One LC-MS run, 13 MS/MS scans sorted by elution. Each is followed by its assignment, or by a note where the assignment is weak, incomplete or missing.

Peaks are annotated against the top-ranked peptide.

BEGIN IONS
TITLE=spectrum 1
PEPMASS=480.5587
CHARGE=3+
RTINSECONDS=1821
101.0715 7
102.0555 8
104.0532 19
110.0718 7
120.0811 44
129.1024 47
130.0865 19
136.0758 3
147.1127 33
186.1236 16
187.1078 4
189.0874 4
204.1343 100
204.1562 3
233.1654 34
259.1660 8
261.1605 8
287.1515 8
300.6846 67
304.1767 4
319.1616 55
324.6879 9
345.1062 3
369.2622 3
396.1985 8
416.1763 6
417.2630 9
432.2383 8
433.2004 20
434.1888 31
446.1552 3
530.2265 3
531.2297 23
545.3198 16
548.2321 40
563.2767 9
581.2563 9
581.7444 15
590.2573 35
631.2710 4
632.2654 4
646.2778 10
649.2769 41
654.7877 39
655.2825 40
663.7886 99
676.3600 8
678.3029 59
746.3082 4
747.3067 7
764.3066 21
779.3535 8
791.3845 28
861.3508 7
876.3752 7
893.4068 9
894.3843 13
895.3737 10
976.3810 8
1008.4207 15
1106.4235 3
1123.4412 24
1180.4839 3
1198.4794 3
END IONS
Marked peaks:
- 101.0715: imm Q
- 104.0532: imm M
- 120.0811: imm F
- 129.1024: y1-H2O
- 130.0865: y1-NH3
- 147.1127: y1
- 186.1236: y2-H2O
- 187.1078: y2-NH3
- 204.1343: y2
- 233.1654: a2
- 261.1605: b2
- 304.1767: internal FR
- 319.1616: y3
- 345.1062: internal NN(deam)D
- 396.1985: b6++
- 416.1763: y4-H2O
- 417.2630: b3
- 432.2383: internal FRQ
- 434.1888: y4
- 446.1552: internal DTNN(deam)
- 530.2265: y5-H2O
- 545.3198: b4
- 548.2321: y5
- 563.2767: internal FRQM
- 581.2563: y10-H2O++
- 581.7444: y10-NH3++
- 590.2573: y10++
- 631.2710: y6-H2O
- 649.2769: y6
- 654.7877: y11-H2O++
- 655.2825: y11-NH3++
- 663.7886: y11++
- 676.3600: b5
- 764.3066: y7
- 791.3845: b6
Candidates:
* IFRQMDTNN(deam)DGK, probability 0.55
* IFRQMDTN(deam)NDGK, probability 0.45
Localization is not certain.
Measured neutral mass: 1438.654 Da

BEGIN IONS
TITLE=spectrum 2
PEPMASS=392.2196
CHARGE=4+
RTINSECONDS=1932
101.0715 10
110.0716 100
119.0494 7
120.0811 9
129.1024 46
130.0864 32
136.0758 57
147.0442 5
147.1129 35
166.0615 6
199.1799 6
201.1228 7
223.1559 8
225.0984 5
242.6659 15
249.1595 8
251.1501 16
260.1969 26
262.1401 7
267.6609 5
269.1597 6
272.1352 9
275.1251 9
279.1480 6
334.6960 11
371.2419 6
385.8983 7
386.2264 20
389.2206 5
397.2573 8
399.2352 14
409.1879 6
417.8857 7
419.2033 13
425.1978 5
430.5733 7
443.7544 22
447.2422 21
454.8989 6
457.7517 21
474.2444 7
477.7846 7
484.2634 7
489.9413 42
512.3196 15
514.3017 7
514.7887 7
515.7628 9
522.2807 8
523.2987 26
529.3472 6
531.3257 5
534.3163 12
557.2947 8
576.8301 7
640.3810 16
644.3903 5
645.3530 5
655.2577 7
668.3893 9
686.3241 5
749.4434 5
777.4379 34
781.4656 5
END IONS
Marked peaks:
- 110.0716: imm H
- 129.1024: y1-H2O
- 130.0864: y1-NH3
- 136.0758: imm Y
- 147.1129: y1
- 249.1595: a2
- 260.1969: y2
- 334.6960: y5++
- 430.5733: y11+++
- 514.3017: y4-NH3
- 522.2807: internal LHRD
- 531.3257: y4
- 576.8301: y10++
- 645.3530: y11++
- 668.3893: y5
- 686.3241: b6
- 781.4656: y6
Candidates:
* YIHSANVLHRDLK, probability 0.99
Chemical formula: C70H112N22O19 | Intensity explained: 42% | Backbone bonds with an ion: 8 of 12 | Measured neutral mass: 1564.849 Da | Order not shown by the fragments: Y1-I2, S4-N6, R10-D11

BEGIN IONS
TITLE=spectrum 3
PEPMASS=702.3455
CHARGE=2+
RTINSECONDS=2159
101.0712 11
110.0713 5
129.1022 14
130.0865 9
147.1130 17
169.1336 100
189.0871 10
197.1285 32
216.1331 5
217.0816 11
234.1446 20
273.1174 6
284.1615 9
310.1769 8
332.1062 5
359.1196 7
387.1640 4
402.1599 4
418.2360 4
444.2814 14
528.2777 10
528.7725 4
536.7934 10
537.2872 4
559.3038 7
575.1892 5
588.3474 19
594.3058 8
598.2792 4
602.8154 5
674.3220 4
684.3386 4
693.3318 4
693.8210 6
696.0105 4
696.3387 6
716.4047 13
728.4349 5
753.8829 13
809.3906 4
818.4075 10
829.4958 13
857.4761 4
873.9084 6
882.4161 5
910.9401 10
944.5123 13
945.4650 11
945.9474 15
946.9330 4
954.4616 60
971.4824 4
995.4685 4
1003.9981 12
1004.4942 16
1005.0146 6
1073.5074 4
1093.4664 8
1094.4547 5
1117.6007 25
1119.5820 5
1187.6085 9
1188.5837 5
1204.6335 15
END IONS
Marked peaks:
- 101.0712: imm Q
- 129.1022: y1-H2O
- 130.0865: y1-NH3
- 147.1130: y1
- 189.0871: a2
- 217.0816: b2
- 332.1062: b3
- 359.1196: internal DQD
- 418.2360: y3
- 528.2777: y9-NH3++
- 536.7934: y9++
- 575.1892: b5
- 588.3474: y5
- 594.3058: y10++
- 693.3318: precursor-H2O++
- 693.8210: precursor-NH3++
- 716.4047: y6
- 829.4958: y7
- 944.5123: y8
- 1187.6085: y10
Candidates:
* SEDQDLQGLRDK, probability 0.99
Chemical formula: C56H94N18O24 | Intensity explained: 28% | Backbone bonds with an ion: 8 of 11 | Measured neutral mass: 1402.676 Da | Order not shown by the fragments: S1-E2, G8-L9, R10-D11

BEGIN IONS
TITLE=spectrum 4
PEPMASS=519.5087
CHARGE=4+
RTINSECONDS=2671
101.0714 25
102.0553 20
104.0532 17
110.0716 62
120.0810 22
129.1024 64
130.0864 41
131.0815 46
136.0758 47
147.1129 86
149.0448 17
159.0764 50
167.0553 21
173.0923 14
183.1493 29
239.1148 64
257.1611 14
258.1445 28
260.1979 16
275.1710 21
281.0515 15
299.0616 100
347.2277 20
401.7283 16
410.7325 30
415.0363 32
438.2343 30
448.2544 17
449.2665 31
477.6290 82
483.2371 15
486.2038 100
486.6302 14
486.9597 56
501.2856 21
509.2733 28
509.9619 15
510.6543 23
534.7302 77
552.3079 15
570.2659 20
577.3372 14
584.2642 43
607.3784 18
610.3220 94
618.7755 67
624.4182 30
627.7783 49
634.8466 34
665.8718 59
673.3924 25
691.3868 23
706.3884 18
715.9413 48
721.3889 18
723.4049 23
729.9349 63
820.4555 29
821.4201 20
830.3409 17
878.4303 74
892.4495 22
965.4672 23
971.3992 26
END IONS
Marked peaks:
- 101.0714: imm Q
- 102.0553: imm E
- 110.0716: imm H
- 129.1024: y1-H2O
- 130.0864: y1-NH3
- 136.0758: imm Y
- 147.1129: y1
- 173.0923: internal TA
- 239.1148: b2
- 257.1611: y2-H2O
- 258.1445: y2-NH3
- 275.1710: y2
- 401.7283: y7-H2O++
- 410.7325: y7++
- 438.2343: y3
- 486.2038: b9++
- 509.2733: y4
- 534.7302: b10++
- 552.3079: y10++
- 584.2642: b11++
- 610.3220: y5
- 618.7755: b12-H2O++
- 627.7783: b12++
- 723.4049: y6
- 820.4555: y7
- 971.3992: b9
Candidates:
* THGCGRTEEPVSPLTAYQK isolated at M+1, probability 0.99
Chemical formula: C88H140N26O30S | Intensity explained: 49% | Backbone bonds with an ion: 11 of 18 | Measured neutral mass: 2074.006 Da (M+1 peak) | Order not shown by the fragments: T1-H2, G3-E9

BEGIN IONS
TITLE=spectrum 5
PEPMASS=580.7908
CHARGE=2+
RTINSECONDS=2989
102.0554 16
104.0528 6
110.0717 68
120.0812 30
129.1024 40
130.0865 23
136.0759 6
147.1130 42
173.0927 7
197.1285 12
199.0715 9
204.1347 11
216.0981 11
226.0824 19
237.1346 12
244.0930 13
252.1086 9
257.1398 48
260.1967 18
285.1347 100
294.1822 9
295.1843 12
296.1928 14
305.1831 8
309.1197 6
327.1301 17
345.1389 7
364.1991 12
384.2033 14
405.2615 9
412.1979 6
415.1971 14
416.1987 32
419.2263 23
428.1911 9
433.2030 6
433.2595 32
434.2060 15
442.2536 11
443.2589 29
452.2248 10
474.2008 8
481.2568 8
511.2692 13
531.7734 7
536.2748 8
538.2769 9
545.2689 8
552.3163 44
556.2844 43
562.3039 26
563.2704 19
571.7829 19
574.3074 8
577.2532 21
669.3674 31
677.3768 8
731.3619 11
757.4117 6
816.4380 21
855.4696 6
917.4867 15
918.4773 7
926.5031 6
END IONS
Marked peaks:
- 102.0554: a1
- 110.0717: imm H
- 120.0812: imm F
- 129.1024: y1-H2O
- 130.0865: y1-NH3
- 147.1130: y1
- 204.1347: y2
- 216.0981: a2
- 226.0824: b2-H2O
- 244.0930: b2
- 305.1831: y3
- 327.1301: b3-H2O
- 345.1389: b3
- 419.2263: y4
- 474.2008: b4-H2O
- 538.2769: y5-H2O
- 556.2844: y5
- 571.7829: precursor-H2O++
- 669.3674: y6
- 816.4380: y7
- 917.4867: y8
Candidates:
* ENTFIHNTGK, probability 0.99
Chemical formula: C50H77N15O17 | Intensity explained: 41% | Backbone bonds with an ion: 8 of 9 | Measured neutral mass: 1159.567 Da | Cleavage: one end was not made by the enzyme | Order not shown by the fragments: E1-N2

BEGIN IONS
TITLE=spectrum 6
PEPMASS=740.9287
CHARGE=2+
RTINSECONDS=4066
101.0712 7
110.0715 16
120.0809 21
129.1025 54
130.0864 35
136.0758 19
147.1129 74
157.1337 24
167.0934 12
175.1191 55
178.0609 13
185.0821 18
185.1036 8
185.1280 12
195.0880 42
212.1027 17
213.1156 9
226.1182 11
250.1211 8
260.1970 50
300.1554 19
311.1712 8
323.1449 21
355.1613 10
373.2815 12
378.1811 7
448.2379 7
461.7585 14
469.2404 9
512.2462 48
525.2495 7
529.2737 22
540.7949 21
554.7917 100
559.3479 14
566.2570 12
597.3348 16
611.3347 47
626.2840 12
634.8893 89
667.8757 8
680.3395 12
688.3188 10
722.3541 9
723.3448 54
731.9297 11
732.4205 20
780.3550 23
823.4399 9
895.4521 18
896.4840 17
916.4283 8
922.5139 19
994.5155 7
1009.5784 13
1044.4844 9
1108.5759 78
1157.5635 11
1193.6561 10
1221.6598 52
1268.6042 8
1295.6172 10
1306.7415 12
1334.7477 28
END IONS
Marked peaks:
- 101.0712: imm Q
- 129.1025: y1-H2O
- 130.0864: y1-NH3
- 147.1129: y1
- 260.1970: y2
- 300.1554: internal GEI
- 373.2815: y3
- 461.7585: b9++
- 554.7917: b11++
- 559.3479: y5
- 611.3347: b12++
- 634.8893: y12++
- 667.8757: b13++
- 731.9297: precursor-H2O++
- 732.4205: precursor-NH3++
- 823.4399: b8
- 922.5139: b9
- 1108.5759: b11
- 1221.6598: b12
- 1306.7415: a13
- 1334.7477: b13
Candidates:
* PDGVQRGLVGEIIK, probability 0.90
Chemical formula: C65H113N19O20 | Intensity explained: 52% | Backbone bonds with an ion: 6 of 13 | Measured neutral mass: 1479.843 Da | Order not shown by the fragments: P1-D2, G3-L8, G10-E11

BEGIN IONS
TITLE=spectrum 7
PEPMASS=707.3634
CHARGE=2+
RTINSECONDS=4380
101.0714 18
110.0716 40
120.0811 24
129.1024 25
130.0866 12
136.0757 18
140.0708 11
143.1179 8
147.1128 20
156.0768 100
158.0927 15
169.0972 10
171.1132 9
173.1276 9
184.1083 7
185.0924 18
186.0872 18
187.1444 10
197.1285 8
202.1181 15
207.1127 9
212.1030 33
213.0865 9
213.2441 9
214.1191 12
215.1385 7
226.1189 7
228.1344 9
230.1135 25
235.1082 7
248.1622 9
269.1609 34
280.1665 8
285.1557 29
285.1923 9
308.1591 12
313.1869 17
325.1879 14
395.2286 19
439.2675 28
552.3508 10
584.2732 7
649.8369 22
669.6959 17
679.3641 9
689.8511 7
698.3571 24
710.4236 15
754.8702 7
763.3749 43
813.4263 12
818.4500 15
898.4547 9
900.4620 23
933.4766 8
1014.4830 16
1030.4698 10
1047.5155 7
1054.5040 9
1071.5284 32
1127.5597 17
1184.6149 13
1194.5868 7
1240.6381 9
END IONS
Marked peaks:
- 101.0714: a1
- 110.0716: imm H
- 143.1179: internal IG-CO
- 156.0768: y1
- 171.1132: internal IG
- 187.1444: internal TI-CO
- 197.1285: internal TI-H2O
- 202.1181: a2
- 212.1030: b2-H2O
- 213.0865: b2-NH3
- 215.1385: internal TI
- 230.1135: b2
- 269.1609: y2
- 285.1557: internal IGN
- 325.1879: b3-H2O
- 439.2675: y4
- 552.3508: y5
- 584.2732: b6-NH3
- 698.3571: precursor-H2O++
- 710.4236: y7
- 813.4263: y8
- 900.4620: y9
- 1054.5040: y11-NH3
- 1071.5284: y11
- 1127.5597: b12-H2O
- 1184.6149: y12
- 1240.6381: b13-H2O
Candidates:
* QTIGNSCGTIGLIH, probability 0.99
Chemical formula: C59H100N18O20S | Intensity explained: 53% | Backbone bonds with an ion: 9 of 13 | Measured neutral mass: 1412.712 Da | Cleavage: one end was not made by the enzyme | Order not shown by the fragments: Q1-T2, G4-N5, G8-T9, G11-L12

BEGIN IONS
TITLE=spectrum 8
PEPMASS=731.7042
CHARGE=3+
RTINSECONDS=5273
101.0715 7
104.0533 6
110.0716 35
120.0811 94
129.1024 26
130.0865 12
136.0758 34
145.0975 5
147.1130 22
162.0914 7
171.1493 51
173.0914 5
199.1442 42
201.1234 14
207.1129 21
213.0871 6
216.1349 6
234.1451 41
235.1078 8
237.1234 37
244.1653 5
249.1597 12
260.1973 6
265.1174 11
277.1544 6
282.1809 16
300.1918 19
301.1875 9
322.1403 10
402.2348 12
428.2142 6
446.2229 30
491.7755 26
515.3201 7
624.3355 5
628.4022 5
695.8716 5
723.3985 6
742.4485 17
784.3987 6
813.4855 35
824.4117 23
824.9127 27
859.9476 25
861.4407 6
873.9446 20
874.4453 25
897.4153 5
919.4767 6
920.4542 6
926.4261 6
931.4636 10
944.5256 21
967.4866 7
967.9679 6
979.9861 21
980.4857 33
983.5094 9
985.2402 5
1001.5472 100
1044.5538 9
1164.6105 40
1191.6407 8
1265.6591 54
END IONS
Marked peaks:
- 104.0533: imm M
- 120.0811: imm F
- 129.1024: y1-H2O
- 130.0865: y1-NH3
- 147.1130: y1
- 216.1349: y2-H2O
- 234.1451: y2
- 428.2142: y4-H2O
- 446.2229: y4
- 491.7755: b8++
- 824.4117: b15++
- 824.9127: b15++ 13C
- 873.9446: b16++
- 874.4453: b16++ 13C
- 979.9861: b18++
- 980.4857: b18++ 13C
Candidates:
* VNDRRILDGMFAVCGVPDSK isolated at M+1, probability 0.90
Chemical formula: C93H154N28O29S2 | Intensity explained: 35% | Backbone bonds with an ion: 5 of 19 | Measured neutral mass: 2192.091 Da (M+1 peak) | Order not shown by the fragments: V1-D8, G9-G15, P17-D18

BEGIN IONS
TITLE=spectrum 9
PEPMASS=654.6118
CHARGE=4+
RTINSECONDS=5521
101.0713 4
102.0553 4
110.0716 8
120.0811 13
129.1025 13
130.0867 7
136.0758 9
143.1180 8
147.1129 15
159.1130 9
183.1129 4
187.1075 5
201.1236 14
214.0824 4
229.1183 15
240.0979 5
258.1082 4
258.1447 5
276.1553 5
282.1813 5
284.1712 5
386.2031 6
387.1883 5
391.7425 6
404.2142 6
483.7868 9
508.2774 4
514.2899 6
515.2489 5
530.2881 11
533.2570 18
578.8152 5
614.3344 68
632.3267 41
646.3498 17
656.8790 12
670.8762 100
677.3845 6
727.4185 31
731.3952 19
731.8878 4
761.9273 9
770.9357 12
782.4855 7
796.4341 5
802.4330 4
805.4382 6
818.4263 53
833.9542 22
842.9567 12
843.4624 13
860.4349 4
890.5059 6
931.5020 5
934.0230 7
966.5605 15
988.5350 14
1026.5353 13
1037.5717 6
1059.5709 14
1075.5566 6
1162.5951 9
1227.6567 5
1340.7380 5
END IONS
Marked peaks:
- 101.0713: imm Q
- 102.0553: imm E
- 110.0716: imm H
- 129.1025: y1-H2O
- 130.0867: y1-NH3
- 143.1180: a2
- 147.1129: y1
- 159.1130: internal SV-CO
- 183.1129: internal IS-H2O
- 187.1075: internal SV
- 201.1236: internal IS
- 229.1183: internal VE
- 240.0979: internal EQ-H2O
- 258.1082: internal EQ
- 258.1447: y2-H2O
- 276.1553: y2
- 282.1813: internal IAP
- 386.2031: y3-H2O
- 387.1883: y3-NH3
- 404.2142: y3
- 514.2899: b15+++
- 515.2489: y4-H2O
- 530.2881: b10++
- 533.2570: y4
- 578.8152: b11++
- 614.3344: b12++
- 670.8762: b13++
- 727.4185: b14++
- 731.3952: y6
- 761.9273: b15-H2O++
- 770.9357: b15++
- 805.4382: b16-H2O++
- 818.4263: y7
- 833.9542: b17-H2O++
- 842.9567: b17++
- 843.4624: b17++ 13C
- 890.5059: b18-H2O++
- 931.5020: y8
- 988.5350: b9
- 1059.5709: b10
- 1075.5566: y10
- 1162.5951: y11
- 1227.6567: b12
- 1340.7380: b13
Candidates:
* AVD(-h2o)HINSRIAPALISSGISVVEQEK, probability 0.60
* AVDHINS(-h2o)RIAPALISSGISVVEQEK, probability 0.20
* none of these, probability 0.20
Localization is not certain.
Measured neutral mass: 2614.418 Da

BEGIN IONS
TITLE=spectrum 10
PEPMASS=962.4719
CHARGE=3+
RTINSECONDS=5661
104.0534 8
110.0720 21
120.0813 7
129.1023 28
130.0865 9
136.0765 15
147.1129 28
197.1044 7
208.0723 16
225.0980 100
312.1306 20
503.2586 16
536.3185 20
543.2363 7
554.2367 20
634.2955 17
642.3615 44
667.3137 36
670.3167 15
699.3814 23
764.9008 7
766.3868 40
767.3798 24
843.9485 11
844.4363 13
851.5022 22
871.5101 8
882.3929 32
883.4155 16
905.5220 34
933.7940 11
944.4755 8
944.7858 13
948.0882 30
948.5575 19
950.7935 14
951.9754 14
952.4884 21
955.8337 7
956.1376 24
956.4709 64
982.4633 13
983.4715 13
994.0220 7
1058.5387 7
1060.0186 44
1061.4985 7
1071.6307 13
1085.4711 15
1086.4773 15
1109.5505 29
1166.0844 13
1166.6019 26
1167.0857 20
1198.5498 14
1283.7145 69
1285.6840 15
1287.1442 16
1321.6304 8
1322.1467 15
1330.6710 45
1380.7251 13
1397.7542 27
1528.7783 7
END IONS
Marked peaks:
- 104.0534: imm M
- 110.0720: imm H
- 129.1023: y1-H2O
- 130.0865: y1-NH3
- 147.1129: y1
- 197.1044: a2
- 225.0980: b2
- 312.1306: b3
- 503.2586: y6
- 536.3185: y11++
- 543.2363: b10++
- 554.2367: b5
- 634.2955: b12-H2O++
- 642.3615: y13++
- 667.3137: b6
- 699.3814: y14++
- 764.9008: y15++
- 766.3868: b7
- 843.9485: y17++
- 871.5101: y9
- 951.9754: y19++
- 956.1376: precursor-H2O+++
- 956.4709: precursor-NH3+++
- 982.4633: b9
- 983.4715: b9 13C
- 1060.0186: y21++
- 1071.6307: y11
- 1085.4711: b10
- 1086.4773: b10 13C
- 1109.5505: y22++
- 1166.0844: y23++
- 1198.5498: b11
- 1283.7145: y13
- 1287.1442: y25++
- 1322.1467: y26-NH3++
- 1330.6710: y26++
- 1380.7251: y14-NH3
- 1397.7542: y14
- 1528.7783: y15
Candidates:
* SHSNQLVTDCISAMNPDTVLRVGGAGNK isolated at M+1, probability 0.99
Chemical formula: C118H198N38O42S2 | Intensity explained: 70% | Backbone bonds with an ion: 15 of 27 | Measured neutral mass: 2884.394 Da (M+1 peak) | Order not shown by the fragments: S1-H2, N4-Q5, T8-D9, S12-A13, P16-D17, T18-V19, L20-V22, G23-N27

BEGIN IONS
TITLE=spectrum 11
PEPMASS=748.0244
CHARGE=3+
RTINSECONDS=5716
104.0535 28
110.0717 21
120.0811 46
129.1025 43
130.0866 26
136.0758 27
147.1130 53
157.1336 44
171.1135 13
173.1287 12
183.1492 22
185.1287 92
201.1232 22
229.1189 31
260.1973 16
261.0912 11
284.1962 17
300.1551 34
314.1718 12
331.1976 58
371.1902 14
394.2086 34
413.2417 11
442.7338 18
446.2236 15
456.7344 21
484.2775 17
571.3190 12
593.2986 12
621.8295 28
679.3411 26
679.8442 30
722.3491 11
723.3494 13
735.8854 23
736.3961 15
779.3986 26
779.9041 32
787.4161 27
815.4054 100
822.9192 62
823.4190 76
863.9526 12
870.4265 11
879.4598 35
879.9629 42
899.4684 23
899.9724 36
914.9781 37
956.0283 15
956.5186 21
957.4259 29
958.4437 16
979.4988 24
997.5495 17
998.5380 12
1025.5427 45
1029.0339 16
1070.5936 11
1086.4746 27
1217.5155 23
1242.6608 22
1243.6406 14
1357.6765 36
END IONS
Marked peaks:
- 104.0535: imm M
- 120.0811: imm F
- 129.1025: y1-H2O
- 130.0866: y1-NH3
- 136.0758: imm Y
- 147.1130: y1
- 314.1718: y3-NH3
- 331.1976: y3
- 446.2236: y4
- 456.7344: b8++
- 593.2986: y5
- 787.4161: a7
- 815.4054: b7
- 957.4259: y8
- 997.5495: a9
- 1025.5427: b9
- 1086.4746: y9
- 1217.5155: y10
Candidates:
* YREVN(-nh3)GLPIMESNYFDPSK, probability 0.65
* none of these, probability 0.35
Measured neutral mass: 2241.051 Da

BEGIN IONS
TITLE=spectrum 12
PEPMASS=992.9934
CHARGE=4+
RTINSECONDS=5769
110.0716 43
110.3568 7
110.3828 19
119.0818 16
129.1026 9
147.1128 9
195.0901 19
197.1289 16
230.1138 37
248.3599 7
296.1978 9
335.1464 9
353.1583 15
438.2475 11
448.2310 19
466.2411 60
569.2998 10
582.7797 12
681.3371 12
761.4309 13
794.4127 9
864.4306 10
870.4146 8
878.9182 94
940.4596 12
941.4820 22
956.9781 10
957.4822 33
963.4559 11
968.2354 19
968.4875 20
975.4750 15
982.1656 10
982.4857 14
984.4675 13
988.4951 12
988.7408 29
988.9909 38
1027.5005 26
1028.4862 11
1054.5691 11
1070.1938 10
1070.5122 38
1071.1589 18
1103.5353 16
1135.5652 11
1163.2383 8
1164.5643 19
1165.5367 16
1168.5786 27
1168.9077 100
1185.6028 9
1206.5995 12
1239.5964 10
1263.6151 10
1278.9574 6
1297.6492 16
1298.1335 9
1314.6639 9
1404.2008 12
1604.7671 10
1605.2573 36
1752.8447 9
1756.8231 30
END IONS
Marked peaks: -
Candidates: none found
Measured neutral mass: 3967.944 Da

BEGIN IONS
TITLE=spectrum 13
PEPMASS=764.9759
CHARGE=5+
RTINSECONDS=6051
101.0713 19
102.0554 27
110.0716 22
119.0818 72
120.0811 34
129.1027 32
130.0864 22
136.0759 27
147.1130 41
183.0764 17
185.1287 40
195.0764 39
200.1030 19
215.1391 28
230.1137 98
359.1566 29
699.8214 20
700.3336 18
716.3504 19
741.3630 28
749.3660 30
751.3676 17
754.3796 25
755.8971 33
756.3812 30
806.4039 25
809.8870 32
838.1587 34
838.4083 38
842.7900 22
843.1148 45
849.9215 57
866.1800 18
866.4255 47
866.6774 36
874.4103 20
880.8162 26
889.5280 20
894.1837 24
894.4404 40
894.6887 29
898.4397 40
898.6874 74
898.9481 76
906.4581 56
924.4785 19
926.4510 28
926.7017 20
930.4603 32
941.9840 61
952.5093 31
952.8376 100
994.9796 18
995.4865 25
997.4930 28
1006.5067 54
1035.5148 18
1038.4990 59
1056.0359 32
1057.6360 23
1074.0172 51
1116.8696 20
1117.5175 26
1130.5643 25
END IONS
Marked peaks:
- 101.0713: imm Q
- 102.0554: imm E
- 110.0716: imm H
- 129.1027: y1-H2O
- 130.0864: y1-NH3
- 136.0759: imm Y
- 147.1130: y1
- 230.1137: b2
- 359.1566: b3
- 716.3504: b12++
- 741.3630: y12++
- 809.8870: y13++
- 930.4603: y15++
- 994.9796: y16++
- 995.4865: y16++ 13C
- 997.4930: y25+++
- 1038.4990: y17++
- 1074.0172: y18++
- 1116.8696: y28+++
- 1130.5643: y19++
Candidates:
* TQELNMLREQTSELASELQHRQAEYEELMGQK isolated at M+1, probability 0.90
Chemical formula: C159H259N47O58S2 | Intensity explained: 29% | Backbone bonds with an ion: 13 of 31 | Measured neutral mass: 3819.843 Da (M+1 peak) | Order not shown by the fragments: T1-Q2, N5-L7, R8-S12, L18-Q19, R21-Q31

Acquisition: The sample material stems from Mus musculus. Sample details: strain: C57BL/10J; extract: SDS lysate, MED FASP LysC and trypsin digest. The peptides result from digestion with trypsin. Fragment spectra were generated by HCD and measured on Q Exactive HF.